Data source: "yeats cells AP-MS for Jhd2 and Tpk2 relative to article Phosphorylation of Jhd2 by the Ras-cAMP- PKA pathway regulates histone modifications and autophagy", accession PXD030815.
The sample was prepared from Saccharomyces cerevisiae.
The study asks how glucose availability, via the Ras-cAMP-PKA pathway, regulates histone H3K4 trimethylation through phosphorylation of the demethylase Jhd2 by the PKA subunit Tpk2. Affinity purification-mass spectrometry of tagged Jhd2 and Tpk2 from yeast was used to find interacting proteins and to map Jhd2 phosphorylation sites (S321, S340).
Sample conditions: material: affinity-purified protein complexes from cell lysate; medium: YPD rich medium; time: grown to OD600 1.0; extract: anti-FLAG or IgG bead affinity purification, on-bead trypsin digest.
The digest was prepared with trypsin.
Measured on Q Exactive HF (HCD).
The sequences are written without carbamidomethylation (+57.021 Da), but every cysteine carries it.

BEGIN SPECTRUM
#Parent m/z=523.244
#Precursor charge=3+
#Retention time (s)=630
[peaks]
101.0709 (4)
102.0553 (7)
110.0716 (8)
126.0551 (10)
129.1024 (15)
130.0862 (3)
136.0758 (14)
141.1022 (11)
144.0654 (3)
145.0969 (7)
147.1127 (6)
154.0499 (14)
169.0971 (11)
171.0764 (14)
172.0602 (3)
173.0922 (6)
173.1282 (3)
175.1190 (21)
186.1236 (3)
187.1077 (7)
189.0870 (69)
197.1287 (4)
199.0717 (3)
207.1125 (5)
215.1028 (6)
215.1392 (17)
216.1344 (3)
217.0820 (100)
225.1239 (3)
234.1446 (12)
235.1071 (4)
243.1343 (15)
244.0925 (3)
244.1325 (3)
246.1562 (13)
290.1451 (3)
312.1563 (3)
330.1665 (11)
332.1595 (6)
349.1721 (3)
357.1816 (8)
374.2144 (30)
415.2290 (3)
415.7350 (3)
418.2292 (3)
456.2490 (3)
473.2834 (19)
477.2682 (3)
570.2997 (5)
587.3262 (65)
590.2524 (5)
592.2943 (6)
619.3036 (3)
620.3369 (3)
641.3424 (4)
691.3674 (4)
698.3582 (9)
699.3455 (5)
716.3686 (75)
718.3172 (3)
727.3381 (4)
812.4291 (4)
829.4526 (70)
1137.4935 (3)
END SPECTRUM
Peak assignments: 147.11 = y1 +K, 234.14 = y2 +S, 349.17 = y3 +D, 477.27 = y4 +K, 592.29 = y5 +D, 691.37 = y6 +V, 1137.49 = y10, 169.10 = b2 +PA, 332.16 = b3 +Y, 129.10 = y1-H2O, 130.09 = y1-NH3, 216.13 = y2-H2O, 141.10 = a2, 136.08 = Y immonium
Suggested sequence: PAYVDDDTVDKDSK
ID confidence: probable, 90%
Other contenders: nothing close
Modified residues: none
Molecular formula: C66H102N16O28
Monoisotopic mass: 1566.7049 Da
Share of listed intensity explained: 13%
Cleavages seen: 9 of 13
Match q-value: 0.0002
Source protein: Glucose-6-phosphate 1-dehydrogenase (ZWF1, P11412)
Location: 303-316
Species: Saccharomyces cerevisiae